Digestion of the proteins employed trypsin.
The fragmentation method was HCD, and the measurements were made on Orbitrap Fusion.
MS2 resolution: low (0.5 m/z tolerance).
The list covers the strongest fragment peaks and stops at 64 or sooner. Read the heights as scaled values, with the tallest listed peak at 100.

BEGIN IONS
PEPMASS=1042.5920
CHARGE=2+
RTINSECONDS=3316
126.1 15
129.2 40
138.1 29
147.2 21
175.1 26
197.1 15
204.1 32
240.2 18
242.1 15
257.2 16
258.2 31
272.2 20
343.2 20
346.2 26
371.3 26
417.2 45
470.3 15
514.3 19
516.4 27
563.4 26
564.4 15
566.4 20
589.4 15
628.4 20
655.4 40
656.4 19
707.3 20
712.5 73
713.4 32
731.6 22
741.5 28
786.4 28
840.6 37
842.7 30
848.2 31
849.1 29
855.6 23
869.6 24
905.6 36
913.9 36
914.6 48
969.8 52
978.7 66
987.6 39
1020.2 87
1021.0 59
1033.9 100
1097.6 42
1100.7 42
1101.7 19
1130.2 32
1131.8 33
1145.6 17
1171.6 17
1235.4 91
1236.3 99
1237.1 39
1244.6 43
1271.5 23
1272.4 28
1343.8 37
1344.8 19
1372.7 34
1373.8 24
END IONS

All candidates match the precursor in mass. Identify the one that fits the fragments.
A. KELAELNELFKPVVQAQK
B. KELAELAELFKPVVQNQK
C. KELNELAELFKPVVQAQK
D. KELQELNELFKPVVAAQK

The answer is D. Matching b and y ions: 10 for A, 9 for B, 10 for C and 22 for D.

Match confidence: confident, 99%
Matched peaks: 129.2 -> y1-H2O, 147.2 -> y1, 240.2 -> b2-H2O, 257.2 -> y2-H2O, 258.2 -> b2, 343.2 -> a3, 346.2 -> y3, 371.3 -> b3, 417.2 -> y4, 516.4 -> y5, 628.4 -> b5, 712.5 -> y7, 713.4 -> y7 isotope, 741.5 -> b6, 840.6 -> y8, 855.6 -> b7, 913.9 -> y16^2, 978.7 -> y17^2, 987.6 -> y9, 1033.9 -> precursor-H2O^2, 1097.6 -> b9, 1100.7 -> y10, 1101.7 -> y10 isotope, 1244.6 -> b10, 1343.8 -> y12, 1344.8 -> y12 isotope, 1372.7 -> b11, 1373.8 -> b11 isotope